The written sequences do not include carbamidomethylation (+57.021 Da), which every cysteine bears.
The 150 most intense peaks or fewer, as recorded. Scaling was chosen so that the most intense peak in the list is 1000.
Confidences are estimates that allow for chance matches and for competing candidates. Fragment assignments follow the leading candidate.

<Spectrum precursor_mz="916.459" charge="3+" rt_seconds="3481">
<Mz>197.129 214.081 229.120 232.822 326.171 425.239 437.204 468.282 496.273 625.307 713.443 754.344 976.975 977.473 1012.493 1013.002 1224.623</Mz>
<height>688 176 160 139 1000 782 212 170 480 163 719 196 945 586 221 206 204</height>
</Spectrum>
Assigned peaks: 713.44 is y6 | 976.98 is y19^2 | 1012.49 is y20^2 | 1224.62 is y24^2 | 496.27 is b5 | 625.31 is b6 | 468.28 is a5 | 197.13 is internal PV | 229.12 is internal VE | 326.17 is internal VEP | 425.24 is internal VEPV | 977.47 is y19^2 13C | 1013.00 is y20^2 13C
Peptide call: AVEPVEVAPAPTSNADEANGDAPLTRR
ID confidence: low
Observed mass: 2746.355 Da

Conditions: The origin of the sample is Microbacterium sp. Sample details: strain: Viu2A. Enzyme used for proteolysis: trypsin. MS instrument: Q Exactive HF.